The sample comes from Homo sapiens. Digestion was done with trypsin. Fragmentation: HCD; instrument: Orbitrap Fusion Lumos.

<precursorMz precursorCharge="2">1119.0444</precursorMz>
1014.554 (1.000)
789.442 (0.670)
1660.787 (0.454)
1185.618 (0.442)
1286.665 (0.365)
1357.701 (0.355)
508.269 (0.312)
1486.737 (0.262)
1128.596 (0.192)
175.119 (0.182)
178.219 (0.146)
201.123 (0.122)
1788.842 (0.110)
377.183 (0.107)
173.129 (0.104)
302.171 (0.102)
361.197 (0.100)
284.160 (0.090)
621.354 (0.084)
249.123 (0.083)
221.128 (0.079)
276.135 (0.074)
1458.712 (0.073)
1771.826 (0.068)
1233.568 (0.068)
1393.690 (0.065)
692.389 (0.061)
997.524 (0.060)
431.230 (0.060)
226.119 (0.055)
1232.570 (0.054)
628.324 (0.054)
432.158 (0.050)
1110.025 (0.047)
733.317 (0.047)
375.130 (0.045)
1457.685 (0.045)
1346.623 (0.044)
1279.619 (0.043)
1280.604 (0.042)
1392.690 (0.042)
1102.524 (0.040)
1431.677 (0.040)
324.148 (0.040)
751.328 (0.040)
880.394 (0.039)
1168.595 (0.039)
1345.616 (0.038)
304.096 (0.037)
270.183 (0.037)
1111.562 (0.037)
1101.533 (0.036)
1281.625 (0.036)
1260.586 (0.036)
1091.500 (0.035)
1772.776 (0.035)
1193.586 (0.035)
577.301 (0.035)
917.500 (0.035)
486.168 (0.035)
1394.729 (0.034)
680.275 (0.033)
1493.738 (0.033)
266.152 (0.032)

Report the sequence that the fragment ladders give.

Taking the precursor at m/z 1119.0444 with its charge of 2+, we get a neutral mass of 2236.074 Da.

Stepping through the y ions from the C-terminus, beginning from water plus a proton (19.018):
y1 175.119: +156.101 = R
y2 361.197: +186.078 = W
y3 508.269: +147.072 = F
y4 621.354: +113.085 = L/I
y5 692.389: +71.035 = A
y6 789.442: +97.053 = P
y7 917.500: +128.058 = Q
y8 1014.554: +97.054 = P
y9 1128.596: +114.042 = N
y10 1185.618: +57.022 = G
y11 1286.665: +101.047 = T
y12 1357.701: +71.036 = A
y13 1486.737: +129.036 = E
y ion 1660.787: +174.050 = possibly S + S
y ion 1788.842: +128.055 = Q
Interval from the last y ion to the full peptide (MH+): 448.24 = an unread stretch

b ladder as read from the N-terminus, with a proton (1.007) as the base:
b2 201.123: +200.116 = a gap consistent with L/I + S, or T + V
b3 302.171: +101.048 = T
b5 577.301: +275.130 = a gap consistent with F + Q, or K + M(+15.99)
b ion 880.394: +303.093 = an unread stretch

From b 302.171, y 1788.842 and the neutral mass: 147.08 = F

So far the sequence reads [200.116]TFQ[174.050]EATGNPQPALFWR, with masses in place of the unread parts. L is written for L/I.

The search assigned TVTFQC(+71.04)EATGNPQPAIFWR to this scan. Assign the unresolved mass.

TV accounts for the 200.116 gap (calc. 200.116).
C(+71.04) accounts for the 174.050 gap (calc. 174.046).
Total: 2236.074 Da calculated, 2236.074 Da from the precursor.

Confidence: 90%
Fragment assignments: 173.129 -> a2; 175.119 -> y1; 201.123 -> b2; 221.128 -> internal TF-CO; 226.119 -> internal PQ; 249.123 -> internal TF; 276.135 -> internal FQ; 284.160 -> b3-H2O; 302.171 -> b3; 304.096 -> internal C(+71.04)E; 361.197 -> y2; 377.183 -> internal TFQ; 431.230 -> b4-H2O; 432.158 -> internal QC(+71.04)E; 508.269 -> y3; 577.301 -> b5; 621.354 -> y4; 692.389 -> y5; 789.442 -> y6; 880.394 -> b7; 917.500 -> y7; 997.524 -> y8-NH3; 1014.554 -> y8; 1111.562 -> y9-NH3; 1128.596 -> y9; 1168.595 -> y10-NH3; 1185.618 -> y10; 1286.665 -> y11; 1357.701 -> y12; 1486.737 -> y13; 1660.787 -> y14; 1771.826 -> y15-NH3; 1788.842 -> y15